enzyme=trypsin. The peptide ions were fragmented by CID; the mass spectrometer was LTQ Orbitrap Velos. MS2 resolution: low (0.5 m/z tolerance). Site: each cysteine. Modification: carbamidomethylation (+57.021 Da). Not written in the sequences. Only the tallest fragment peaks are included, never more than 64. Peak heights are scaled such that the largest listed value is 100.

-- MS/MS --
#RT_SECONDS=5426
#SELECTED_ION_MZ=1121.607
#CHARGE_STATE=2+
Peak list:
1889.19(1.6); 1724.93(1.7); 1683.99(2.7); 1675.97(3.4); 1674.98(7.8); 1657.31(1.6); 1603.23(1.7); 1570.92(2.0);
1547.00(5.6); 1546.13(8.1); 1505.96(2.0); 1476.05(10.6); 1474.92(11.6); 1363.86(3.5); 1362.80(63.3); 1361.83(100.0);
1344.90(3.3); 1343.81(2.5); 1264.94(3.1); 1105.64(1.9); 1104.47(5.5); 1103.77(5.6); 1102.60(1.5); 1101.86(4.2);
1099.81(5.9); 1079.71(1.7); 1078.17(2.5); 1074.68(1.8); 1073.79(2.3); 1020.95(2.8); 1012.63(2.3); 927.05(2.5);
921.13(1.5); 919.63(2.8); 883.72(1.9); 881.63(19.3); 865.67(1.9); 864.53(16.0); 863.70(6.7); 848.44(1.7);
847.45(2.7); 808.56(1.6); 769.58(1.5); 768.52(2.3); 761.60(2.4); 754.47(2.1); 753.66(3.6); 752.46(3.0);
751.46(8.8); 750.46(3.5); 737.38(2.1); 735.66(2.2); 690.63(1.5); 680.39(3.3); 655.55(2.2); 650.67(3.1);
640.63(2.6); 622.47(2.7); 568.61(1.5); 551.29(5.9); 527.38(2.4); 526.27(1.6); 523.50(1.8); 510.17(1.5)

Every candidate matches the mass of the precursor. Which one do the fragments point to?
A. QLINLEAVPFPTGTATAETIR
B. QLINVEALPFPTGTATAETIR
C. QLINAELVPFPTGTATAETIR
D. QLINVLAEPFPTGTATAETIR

B. The number of matched b and y ions is 8 for A, 13 for B, 8 for C and 11 for D.

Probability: 0.99
Identified fragments:
* 1361.83 = y13
* 1362.80 = y13 iso1
* 881.63 = b8
* 864.53 = b8-NH3
* 1474.92 = y14
* 1476.05 = y14 iso1
* 751.46 = b7-NH3
* 1546.13 = y15
* 1674.98 = y16
* 863.70 = b8-H2O
* 1099.81 = y11-H2O
* 551.29 = b5-NH3
* 1547.00 = y15 iso1
* 750.46 = b7-H2O
* 1675.97 = y16 iso1
* 1344.90 = y13-NH3
* 680.39 = b6-NH3
* 752.46 = b7-NH3 iso1
* 919.63 = y9
* 1343.81 = y13-H2O
* 761.60 = y7
* 768.52 = b7
* 865.67 = b8-NH3 iso1